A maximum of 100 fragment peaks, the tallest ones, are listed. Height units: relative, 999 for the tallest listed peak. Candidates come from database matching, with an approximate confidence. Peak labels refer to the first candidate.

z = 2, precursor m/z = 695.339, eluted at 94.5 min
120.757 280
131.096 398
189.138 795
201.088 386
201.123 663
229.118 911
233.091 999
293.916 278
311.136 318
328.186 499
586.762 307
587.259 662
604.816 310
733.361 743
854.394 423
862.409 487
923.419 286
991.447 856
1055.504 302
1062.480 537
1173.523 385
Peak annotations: 733.361 = y6, 862.409 = y7, 991.447 = y8, 1062.480 = y9, 229.118 = b2, 328.186 = b3, 201.123 = a2, 201.088 = AE internal
Call: LDVAEEC(cam)LNQAK
Match confidence: 90%
Mods: carbamidomethylation on C7
Calculated mass: 1388.6606 Da
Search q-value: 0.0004
Taxon: Physcomitrium patens
Neutral mass: 1388.663 Da
Order taken from the database: L1-D2, C7-K12

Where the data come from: The sample originates from Physcomitrium patens. The sample: material: protonema; treatment: high light; time: 1 h; mixed genotypes: wild type background (plastid roGFP2 sensor line) and gr1 knockout. The digest was prepared with trypsin. Tandem mass spectra were obtained on Q Exactive by means of HCD fragmentation.